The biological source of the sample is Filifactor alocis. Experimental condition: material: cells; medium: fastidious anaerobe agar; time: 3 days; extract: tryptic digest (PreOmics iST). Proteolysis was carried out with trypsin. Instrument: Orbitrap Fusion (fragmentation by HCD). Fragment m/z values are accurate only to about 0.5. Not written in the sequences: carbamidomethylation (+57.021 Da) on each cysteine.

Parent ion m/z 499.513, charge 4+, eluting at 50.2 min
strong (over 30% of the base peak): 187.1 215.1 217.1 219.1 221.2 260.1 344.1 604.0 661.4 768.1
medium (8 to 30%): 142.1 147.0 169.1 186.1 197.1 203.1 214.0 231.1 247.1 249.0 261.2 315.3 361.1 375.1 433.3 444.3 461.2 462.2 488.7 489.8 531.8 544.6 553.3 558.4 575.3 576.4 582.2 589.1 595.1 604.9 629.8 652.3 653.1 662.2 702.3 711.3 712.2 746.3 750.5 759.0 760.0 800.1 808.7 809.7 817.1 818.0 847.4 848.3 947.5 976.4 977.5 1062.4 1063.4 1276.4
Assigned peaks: 147.0: y1, 187.1: a2, 197.1: b2-H2O, 215.1: b2, 260.1: y2, 344.1: b3-H2O, 375.1: y3, 461.2: b4, 488.7: y8(2+), 553.3: y9(2+), 575.3: b5, 576.4: b5 iso1, 604.0: y10(2+), 652.3: y11-H2O(2+), 661.4: y11(2+), 711.3: y12(2+), 746.3: y6, 768.1: y13(2+), 847.4: y7, 848.3: y7 iso1, 976.4: y8, 977.5: y8 iso1
Peptide: LTFVNVDTEETKKDDIK
Assignment confidence: firm, 99%
Also possible: nothing close
Modified residues: none
Formula: C87H143N21O32
Share of listed intensity explained: 49%
Bonds covered: 12 of 16
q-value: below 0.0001
Protein match: Copper amine oxidase domain protein (HMPREF0389_01225, D6GSY8)
Taxon: Filifactor alocis
Precursor neutral mass: 1994.023 Da
Residues the ladder does not order: L1-T2, F3-V4, K12-D14